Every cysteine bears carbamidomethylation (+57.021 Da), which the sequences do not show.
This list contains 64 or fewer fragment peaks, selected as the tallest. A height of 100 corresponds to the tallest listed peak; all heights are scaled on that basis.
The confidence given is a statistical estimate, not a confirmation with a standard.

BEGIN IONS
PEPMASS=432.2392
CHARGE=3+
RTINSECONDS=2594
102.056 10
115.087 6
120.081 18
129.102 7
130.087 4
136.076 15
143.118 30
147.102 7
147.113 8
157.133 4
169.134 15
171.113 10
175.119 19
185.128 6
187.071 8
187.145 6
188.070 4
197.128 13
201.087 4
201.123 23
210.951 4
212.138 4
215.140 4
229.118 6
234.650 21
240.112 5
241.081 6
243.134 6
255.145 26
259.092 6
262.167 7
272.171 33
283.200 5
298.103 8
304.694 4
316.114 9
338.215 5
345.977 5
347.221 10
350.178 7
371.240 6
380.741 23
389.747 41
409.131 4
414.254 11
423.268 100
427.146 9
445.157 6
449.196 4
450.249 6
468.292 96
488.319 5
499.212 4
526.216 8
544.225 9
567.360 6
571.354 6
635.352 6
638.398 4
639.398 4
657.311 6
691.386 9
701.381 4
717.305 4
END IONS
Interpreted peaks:
| m/z | ion |
|---|---|
| 175.119 | y1 |
| 272.171 | y2 |
| 371.240 | y3 |
| 468.292 | y4 |
| 234.650 | y4 2+ |
| 567.360 | y5 |
| 638.398 | y6 |
| 187.071 | b2 |
| 316.114 | b3 |
| 445.157 | b4 |
| 544.225 | b5 |
| 657.311 | b6 |
| 255.145 | y2-NH3 |
| 298.103 | b3-H2O |
| 427.146 | b4-H2O |
| 526.216 | b5-H2O |
| 102.056 | a1 |
What it could be: {"EGEEVIAVPVPR": 0.99}
Modifications: none
Intensity explained: 36%
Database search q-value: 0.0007

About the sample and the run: Protein digestion was performed with trypsin. Spectra were acquired by HCD fragmentation; the instrument was Q Exactive HF.